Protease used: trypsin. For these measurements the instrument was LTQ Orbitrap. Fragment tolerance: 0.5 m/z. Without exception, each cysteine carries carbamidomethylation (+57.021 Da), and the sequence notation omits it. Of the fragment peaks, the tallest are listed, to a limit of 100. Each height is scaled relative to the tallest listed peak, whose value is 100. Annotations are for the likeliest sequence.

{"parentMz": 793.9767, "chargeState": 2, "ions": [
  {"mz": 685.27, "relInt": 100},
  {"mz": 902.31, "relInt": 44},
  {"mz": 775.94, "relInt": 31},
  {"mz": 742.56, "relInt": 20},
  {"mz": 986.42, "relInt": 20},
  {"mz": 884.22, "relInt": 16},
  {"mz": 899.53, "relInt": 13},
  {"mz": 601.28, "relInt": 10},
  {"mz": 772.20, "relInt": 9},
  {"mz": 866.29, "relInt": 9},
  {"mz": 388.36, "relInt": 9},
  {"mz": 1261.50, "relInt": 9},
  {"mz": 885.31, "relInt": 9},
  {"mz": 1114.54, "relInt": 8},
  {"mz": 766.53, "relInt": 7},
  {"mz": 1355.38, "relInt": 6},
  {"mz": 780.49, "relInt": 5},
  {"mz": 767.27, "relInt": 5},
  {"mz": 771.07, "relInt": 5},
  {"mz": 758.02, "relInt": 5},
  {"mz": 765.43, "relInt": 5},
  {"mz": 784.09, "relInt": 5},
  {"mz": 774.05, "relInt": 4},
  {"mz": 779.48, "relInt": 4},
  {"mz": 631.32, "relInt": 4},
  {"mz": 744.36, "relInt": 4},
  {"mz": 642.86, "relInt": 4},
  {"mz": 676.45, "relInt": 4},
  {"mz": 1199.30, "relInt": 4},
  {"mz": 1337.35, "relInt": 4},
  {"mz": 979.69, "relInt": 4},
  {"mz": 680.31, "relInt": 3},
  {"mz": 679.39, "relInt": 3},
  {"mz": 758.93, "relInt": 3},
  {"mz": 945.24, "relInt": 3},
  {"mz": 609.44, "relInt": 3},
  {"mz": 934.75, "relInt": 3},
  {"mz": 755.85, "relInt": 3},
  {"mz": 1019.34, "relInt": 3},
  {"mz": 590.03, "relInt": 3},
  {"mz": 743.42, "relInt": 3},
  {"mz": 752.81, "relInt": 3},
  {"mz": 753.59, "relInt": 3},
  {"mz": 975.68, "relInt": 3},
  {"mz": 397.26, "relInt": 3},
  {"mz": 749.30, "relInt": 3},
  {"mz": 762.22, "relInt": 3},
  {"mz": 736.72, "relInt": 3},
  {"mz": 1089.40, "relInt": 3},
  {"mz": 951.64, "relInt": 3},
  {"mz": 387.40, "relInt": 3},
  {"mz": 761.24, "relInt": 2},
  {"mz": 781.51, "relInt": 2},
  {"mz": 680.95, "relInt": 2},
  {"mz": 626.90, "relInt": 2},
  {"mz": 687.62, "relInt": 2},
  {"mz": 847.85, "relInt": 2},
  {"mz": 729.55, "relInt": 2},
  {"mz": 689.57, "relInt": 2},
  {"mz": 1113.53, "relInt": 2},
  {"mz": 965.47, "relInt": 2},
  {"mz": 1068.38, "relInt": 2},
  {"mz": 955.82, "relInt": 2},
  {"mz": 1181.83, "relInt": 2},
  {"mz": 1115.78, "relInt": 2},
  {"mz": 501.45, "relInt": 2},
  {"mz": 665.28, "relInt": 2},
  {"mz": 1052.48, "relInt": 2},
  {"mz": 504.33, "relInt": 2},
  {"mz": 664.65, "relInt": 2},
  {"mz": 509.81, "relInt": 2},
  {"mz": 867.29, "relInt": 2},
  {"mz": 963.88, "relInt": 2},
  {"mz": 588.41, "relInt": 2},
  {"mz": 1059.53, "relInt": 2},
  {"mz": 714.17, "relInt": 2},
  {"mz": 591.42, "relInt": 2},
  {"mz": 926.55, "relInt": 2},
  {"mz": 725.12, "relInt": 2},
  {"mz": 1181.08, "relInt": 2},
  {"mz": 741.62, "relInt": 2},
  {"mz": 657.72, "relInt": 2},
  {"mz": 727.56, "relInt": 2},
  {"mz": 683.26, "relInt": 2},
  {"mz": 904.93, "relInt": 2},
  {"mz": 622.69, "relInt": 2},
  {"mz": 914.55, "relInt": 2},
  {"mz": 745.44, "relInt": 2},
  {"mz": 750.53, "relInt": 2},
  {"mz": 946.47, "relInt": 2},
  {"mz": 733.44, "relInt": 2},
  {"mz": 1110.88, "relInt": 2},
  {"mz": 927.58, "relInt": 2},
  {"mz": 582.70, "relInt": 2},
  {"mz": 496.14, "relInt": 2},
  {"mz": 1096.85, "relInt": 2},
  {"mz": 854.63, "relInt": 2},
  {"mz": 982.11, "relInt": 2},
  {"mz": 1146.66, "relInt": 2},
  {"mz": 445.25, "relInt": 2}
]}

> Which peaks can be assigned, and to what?
388.36 is y4+, 588.41 is y6+ +SL, 685.27 is y7+ +P, 899.53 is y9+ +TL, 986.42 is y10+ +S, 1114.54 is y11+ +Q, 1261.50 is y12+ +F, 601.28 is b5+, 902.31 is b8+ +STL, 772.20 is b7-NH3+, 884.22 is b8-H2O+, 885.31 is b8-H2O+ M+1

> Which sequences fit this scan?
LLVFQSTLPSLGVGR
Estimated confidence: firm